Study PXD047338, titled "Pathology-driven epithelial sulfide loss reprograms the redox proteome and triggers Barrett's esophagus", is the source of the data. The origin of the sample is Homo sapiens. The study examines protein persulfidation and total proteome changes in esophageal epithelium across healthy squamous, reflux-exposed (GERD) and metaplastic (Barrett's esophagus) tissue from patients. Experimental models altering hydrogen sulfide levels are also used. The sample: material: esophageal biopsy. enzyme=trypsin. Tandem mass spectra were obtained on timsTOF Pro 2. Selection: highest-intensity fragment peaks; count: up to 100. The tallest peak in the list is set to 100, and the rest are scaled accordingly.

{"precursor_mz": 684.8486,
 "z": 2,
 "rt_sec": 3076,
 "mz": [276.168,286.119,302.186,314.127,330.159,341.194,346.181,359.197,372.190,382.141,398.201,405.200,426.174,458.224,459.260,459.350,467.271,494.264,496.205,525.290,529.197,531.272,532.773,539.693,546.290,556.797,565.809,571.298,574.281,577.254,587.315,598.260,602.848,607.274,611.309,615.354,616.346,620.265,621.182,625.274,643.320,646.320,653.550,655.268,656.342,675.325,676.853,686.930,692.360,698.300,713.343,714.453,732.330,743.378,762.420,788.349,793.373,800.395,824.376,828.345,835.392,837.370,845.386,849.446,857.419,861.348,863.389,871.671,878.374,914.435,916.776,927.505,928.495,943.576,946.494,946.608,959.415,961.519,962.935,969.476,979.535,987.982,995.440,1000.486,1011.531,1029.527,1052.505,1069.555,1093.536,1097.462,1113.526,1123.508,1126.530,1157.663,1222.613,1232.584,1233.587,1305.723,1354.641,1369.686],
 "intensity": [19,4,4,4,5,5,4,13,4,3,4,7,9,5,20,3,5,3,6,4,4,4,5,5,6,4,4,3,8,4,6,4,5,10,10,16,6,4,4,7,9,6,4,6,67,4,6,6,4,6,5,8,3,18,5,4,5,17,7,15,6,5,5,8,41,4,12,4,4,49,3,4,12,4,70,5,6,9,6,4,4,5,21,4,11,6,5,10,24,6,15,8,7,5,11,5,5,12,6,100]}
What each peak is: {"276.168": "b2", "405.200": "b3-H2O", "459.260": "y5", "574.281": "b11-H2O^2+", "611.309": "y12^2+", "615.354": "y7", "762.420": "y8", "793.373": "b7-H2O", "849.446": "y9", "928.495": "y10-H2O", "946.494": "y10", "1093.536": "y11", "1222.613": "b12"}
Candidate peptides:
1) FKM[Oxidation]PSFGVSAPGK - very high, 99%
Modified residues: oxidation on M3 | Formula: C63H97N15O17S | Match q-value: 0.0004 | From protein: Protein AHNAK2 (AHNAK2, Q8IVF2) | Neutral mass: 1367.683 Da | Order not fixed by the main ion series: G7-V8, S9-G12